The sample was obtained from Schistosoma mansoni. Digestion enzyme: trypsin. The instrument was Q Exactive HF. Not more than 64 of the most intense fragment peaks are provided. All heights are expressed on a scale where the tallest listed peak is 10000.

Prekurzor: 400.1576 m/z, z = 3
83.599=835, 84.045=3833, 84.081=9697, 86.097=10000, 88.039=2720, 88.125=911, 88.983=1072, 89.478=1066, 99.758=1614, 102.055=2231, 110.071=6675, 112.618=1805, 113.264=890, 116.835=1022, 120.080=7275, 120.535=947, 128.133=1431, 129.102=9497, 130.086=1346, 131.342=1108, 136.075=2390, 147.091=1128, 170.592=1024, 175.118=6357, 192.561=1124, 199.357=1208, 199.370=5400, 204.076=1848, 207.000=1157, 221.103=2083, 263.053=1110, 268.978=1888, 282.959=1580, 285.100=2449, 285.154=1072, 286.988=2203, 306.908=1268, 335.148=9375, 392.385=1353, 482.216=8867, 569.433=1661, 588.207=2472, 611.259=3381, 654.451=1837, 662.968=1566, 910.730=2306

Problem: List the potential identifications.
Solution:
  HM[Oxidation]STDEFC[Carbamidomethyl]R - 99%

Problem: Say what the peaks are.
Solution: {"84.045": "imm. E-H2O", "88.039": "imm. D", "102.055": "imm. E", "110.071": "imm. H", "120.080": "imm. F", "175.118": "y1", "221.103": "b2-CH4SO", "285.100": "b2", "335.148": "y2", "482.216": "y3", "588.207": "b5", "611.259": "y4"}

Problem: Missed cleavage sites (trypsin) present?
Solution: None.

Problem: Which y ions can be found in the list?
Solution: y1, y2, y3 and y4.

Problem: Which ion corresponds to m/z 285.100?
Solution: Ion b2 is the peak at m/z 285.100: the first 2 residues (HM), charge 1+.

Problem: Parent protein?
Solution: peptidylprolyl isomerase (G4VD59), residues 203 to 211 (not unique: other genes encoding it, 2).